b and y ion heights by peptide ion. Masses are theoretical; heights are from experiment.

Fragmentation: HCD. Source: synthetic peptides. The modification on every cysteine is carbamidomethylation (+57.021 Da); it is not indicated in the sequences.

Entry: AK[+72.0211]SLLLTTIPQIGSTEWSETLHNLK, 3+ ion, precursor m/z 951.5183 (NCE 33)
147.113:58 "y1+"
260.197:34 "y2+"
272.160:686 "b2+"
359.193:539 "b3+"
374.240:158 "y3+"
471.256:13 "y8++"
472.277:153 "b4+"
511.299:259 "y4+"
585.361:146 "b5+"
624.383:110 "y5+"
698.445:84 "b6+"
722.857:23 "y12++"
725.430:125 "y6+"
751.368:29 "y13++"
799.492:24 "b7+"
807.910:87 "y14++"
854.473:83 "y7+"
871.939:14 "y15++"
920.465:1000 "y16++"
941.505:284 "y8+"
977.007:104 "y17++"
1078.055:45 "y19++"
1127.584:286 "y9+"
1134.597:20 "y20++"
1256.627:161 "y10+"
1357.675:124 "y11+"
1444.707:115 "y12+"
1501.728:582 "y13+"
1614.812:251 "y14+"
1742.871:28 "y15+"
1839.924:653 "y16+"

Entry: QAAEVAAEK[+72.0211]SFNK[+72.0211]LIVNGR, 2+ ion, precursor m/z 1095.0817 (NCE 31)
175.119:473 "y1+"
200.103:365 "b2+"
232.140:229 "y2+"
271.140:286 "b3+"
346.183:873 "y3+"
400.183:443 "b4+"
445.252:1000 "y4+"
499.251:285 "b5+"
558.336:666 "y5+"
570.288:255 "b6+"
641.325:405 "b7+"
659.817:62 "b12++"
671.420:314 "y6+"
710.401:77 "y11++"
770.368:182 "b8+"
871.536:147 "y7+"
895.494:11 "y15++"
922.494:8 "b16++"
960.015:43 "y16++"
970.484:46 "b9+"
985.579:179 "y8+"
995.534:5 "y17++"
1057.516:200 "b10+"
1132.647:216 "y9+"
1204.584:70 "b11+"
1219.679:646 "y10+"
1318.627:115 "b12+"
1419.795:346 "y11+"
1548.838:572 "y12+"
1619.875:375 "y13+"
1631.828:39 "b14+"
1690.912:284 "y14+"
1744.912:12 "b15+"
1789.981:9 "y15+"
1843.980:50 "b16+"
1919.023:43 "y16+"
1990.060:24 "y17+"

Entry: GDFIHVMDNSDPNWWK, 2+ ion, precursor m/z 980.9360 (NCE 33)
147.113:126 "y1+"
173.056:23 "b2+"
320.124:309 "b3+"
333.192:370 "y2+"
433.208:55 "b4+"
519.271:222 "y3+"
570.267:612 "b5+"
633.314:59 "y4+"
669.336:495 "b6+"
721.804:16 "b13++"
730.367:1000 "y5+"
764.836:119 "y12++"
800.376:113 "b7+"
814.844:15 "b14++"
821.378:11 "y13++"
845.394:27 "y6+"
915.403:120 "b8+"
932.426:23 "y7+"
1029.446:80 "b9+"
1046.469:101 "y8+"
1116.478:42 "b10+"
1161.496:105 "y9+"
1231.505:407 "b11+"
1292.536:331 "y10+"
1391.605:178 "y11+"
1442.600:154 "b13+"
1528.664:130 "y12+"
1628.680:38 "b14+"

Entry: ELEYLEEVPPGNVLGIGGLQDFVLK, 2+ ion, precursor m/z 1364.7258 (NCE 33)
147.113:71 "y1+"
243.134:242 "b2+"
260.197:91 "y2+"
372.177:516 "b3+"
506.334:113 "y4+"
535.240:317 "b4+"
621.361:61 "y5+"
648.324:144 "b5+"
749.419:54 "y6+"
777.367:144 "b6+"
862.491:368 "y17++"
862.503:368 "y7+"
906.409:115 "b7+"
919.525:77 "y8+"
976.546:252 "y9+"
1089.630:46 "y10+"
1146.652:254 "y11+"
1259.736:136 "y12+"
1529.869:158 "y15+"
1626.921:138 "y16+"
1723.974:1000 "y17+"

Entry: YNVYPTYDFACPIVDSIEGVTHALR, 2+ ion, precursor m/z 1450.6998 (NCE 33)
175.119:77 "y1+"
278.114:1000 "b2+"
288.203:43 "y2+"
359.240:56 "y3+"
377.182:364 "b3+"
496.299:64 "y4+"
540.245:23 "b4+"
597.347:109 "y5+"
696.415:18 "y6+"
738.346:14 "b6+"
753.437:198 "y7+"
882.479:96 "y8+"
995.563:31 "y9+"
1082.595:371 "y10+"
1197.622:143 "y11+"
1296.691:102 "y12+"
1409.775:18 "y13+"
1506.828:363 "y14+"
1666.858:89 "y15+"
1737.895:56 "y16+"
1884.964:31 "y17+"
1999.991:26 "y18+"

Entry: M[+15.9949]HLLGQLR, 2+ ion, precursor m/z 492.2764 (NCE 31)
175.119:1000 "y1+"
285.102:377 "b2+"
288.203:46 "y2+"
398.186:231 "b3+"
405.221:12 "b7++"
416.262:39 "y3+"
418.759:184 "y7++"
473.283:339 "y4+"
511.270:113 "b4+"
568.291:10 "b5+"
586.367:479 "y5+"
696.350:22 "b6+"
699.451:568 "y6+"
836.510:50 "y7+"

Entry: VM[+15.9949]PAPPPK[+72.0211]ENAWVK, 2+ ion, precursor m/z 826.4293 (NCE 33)
147.113:144 "y1+"
246.181:60 "y2+"
247.111:510 "b2+"
344.164:66 "b3+"
415.201:163 "b4+"
432.261:26 "y3+"
522.280:104 "y8++"
570.806:301 "y9++"
617.341:37 "y5+"
619.332:759 "y10++"
746.383:22 "y6+"
946.499:18 "y7+"
1043.552:202 "y8+"
1140.605:348 "y9+"
1237.658:1000 "y10+"
1308.695:24 "y11+"
1405.747:173 "y12+"

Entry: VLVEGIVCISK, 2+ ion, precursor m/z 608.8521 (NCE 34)
147.113:80 "y1+"
213.160:1000 "b2+"
234.145:175 "y2+"
312.228:93 "b3+"
347.229:121 "y3+"
441.271:14 "b4+"
498.292:42 "b5+"
507.260:380 "y4+"
606.328:281 "y5+"
611.376:23 "b6+"
719.412:96 "y6+"
776.433:702 "y7+"
905.476:705 "y8+"
1004.544:692 "y9+"
1117.629:87 "y10+"